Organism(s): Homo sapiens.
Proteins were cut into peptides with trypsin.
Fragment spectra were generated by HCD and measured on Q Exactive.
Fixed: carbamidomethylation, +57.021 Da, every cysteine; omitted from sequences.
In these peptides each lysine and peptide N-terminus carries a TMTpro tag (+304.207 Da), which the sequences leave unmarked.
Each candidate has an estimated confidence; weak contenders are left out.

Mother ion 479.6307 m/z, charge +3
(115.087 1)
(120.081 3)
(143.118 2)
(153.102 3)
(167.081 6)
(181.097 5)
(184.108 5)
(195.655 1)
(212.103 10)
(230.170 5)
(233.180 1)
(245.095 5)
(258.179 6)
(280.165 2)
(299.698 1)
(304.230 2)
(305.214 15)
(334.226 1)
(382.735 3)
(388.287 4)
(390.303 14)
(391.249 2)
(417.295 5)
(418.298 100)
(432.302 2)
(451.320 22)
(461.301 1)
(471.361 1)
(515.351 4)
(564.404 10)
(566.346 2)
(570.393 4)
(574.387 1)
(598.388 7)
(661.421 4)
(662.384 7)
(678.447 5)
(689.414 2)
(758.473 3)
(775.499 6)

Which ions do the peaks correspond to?
int. PN-CO 184.108, int. PN 212.103, int. PM(+15.99) 245.095, intact tag 305.214, a1 390.303, b1 418.298, y1 451.320, b2 515.351, y2 564.404, b3-CH4SO 598.388, y3-NH3 661.421, b3 662.384, y3 678.447, y4-NH3 758.473, y4 775.499

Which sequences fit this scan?
LPM(+15.99)PNLK, firm